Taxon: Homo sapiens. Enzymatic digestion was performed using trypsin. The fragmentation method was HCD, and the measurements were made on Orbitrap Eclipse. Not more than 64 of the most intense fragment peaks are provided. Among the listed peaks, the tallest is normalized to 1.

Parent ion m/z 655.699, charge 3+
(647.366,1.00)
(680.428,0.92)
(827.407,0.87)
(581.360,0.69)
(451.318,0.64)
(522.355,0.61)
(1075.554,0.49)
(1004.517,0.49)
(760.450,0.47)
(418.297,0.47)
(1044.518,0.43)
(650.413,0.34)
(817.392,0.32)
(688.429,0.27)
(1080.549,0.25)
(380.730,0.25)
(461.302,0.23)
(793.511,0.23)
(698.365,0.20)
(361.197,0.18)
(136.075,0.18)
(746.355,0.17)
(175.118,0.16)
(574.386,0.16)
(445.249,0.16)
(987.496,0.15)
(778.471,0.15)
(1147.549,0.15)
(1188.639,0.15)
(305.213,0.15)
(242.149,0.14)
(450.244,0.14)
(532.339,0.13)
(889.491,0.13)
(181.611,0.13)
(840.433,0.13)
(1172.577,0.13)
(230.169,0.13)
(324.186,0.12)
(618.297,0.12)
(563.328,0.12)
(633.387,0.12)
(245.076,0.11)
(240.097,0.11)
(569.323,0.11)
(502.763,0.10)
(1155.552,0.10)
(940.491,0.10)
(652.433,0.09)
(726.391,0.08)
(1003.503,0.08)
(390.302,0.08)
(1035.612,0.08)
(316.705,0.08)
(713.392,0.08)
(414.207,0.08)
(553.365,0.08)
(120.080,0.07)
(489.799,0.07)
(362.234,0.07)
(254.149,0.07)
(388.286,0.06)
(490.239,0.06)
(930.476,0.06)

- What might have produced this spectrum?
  {"(+304.21)-LYVLQGGLAQQEWR": "very strong"}

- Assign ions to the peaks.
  {"b3": 680.428, "b2": 581.360, "b1": 418.297, "y9": 1044.518, "y6": 817.392, "b4": 793.511, "y2": 361.197, "imm. Y": 136.075, "y5": 746.355, "y1": 175.118, "y8": 987.496, "intact tag": 305.213, "internal-GLA": 242.149, "y10": 1172.577, "y4": 618.297, "y10-NH3": 1155.552, "a3": 652.433, "a1": 390.302, "b7": 1035.612, "a2": 553.365, "y3": 490.239, "y7": 930.476}
Probably co-isolated: (+304.21)-LNDLEDALQQAK(+304.21), charge 3, m/z 656.04; its peaks: y1 451.318, y2 522.355, b2 532.339, b3 647.366, y3 650.413, b4 760.450, y4 778.471, b5 889.491, b6 1004.517, b7 1075.554, b8 1188.639